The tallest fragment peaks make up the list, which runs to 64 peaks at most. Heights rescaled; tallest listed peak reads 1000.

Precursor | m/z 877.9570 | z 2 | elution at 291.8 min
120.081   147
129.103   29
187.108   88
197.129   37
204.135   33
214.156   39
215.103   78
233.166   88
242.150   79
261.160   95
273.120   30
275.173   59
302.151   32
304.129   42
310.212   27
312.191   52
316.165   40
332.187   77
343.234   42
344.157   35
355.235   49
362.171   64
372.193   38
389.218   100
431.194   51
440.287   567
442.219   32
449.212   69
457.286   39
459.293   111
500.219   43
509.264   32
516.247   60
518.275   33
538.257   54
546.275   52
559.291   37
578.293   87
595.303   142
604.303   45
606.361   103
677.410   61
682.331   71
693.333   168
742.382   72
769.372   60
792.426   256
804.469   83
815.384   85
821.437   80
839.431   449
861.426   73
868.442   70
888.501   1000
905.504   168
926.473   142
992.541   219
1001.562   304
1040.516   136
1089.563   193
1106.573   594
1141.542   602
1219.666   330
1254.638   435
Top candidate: DVFSSLNSLDAFALAGK
Confidence in the match: 99%
Formula: C79H123N19O26; Calculated monoisotopic mass: 1753.8887 Da; Precursor mass error: +6.1 ppm; Intensity explained: 31%; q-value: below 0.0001; Source protein: ARF1-directed GTPase-activating protein,putative (BN1205_093350, A0A125YJF6); Location: 481-497; Species: Toxoplasma gondii
Fragment assignments: 204.135 (y2) | 275.173 (y3) | 459.293 (y5) | 606.361 (y6) | 792.426 (y8) | 905.504 (y9) | 992.541 (y10) | 1106.573 (y11) | 1219.666 (y12) | 215.103 (b2) | 362.171 (b3) | 129.103 (y1-H2O) | 1089.563 (y11-NH3) | 344.157 (b3-H2O) | 431.194 (b4-H2O) | 187.108 (a2) | 242.150 (internal LAG) | 120.081 (immonium F)

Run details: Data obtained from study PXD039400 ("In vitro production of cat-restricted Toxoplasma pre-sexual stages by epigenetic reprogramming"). Species listed for the study: Homo sapiens and Toxoplasma gondii RH. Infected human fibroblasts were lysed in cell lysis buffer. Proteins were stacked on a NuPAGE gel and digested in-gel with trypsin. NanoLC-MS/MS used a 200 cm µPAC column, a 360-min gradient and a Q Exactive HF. Recorded for this sample: strain: RH AP2XII-1 mAID / AP2XI-2 mAID; material: infected human foreskin fibroblast cells; genotype: AP2XII-1 and AP2XI-2 conditional double knockdown (auxin-inducible degron); treatment: indole-3-acetic acid (AP2 depletion); time: 48 h; medium: DMEM with 10% fetal bovine serum. Enzyme: trypsin. Analysis was carried out on Q Exactive HF.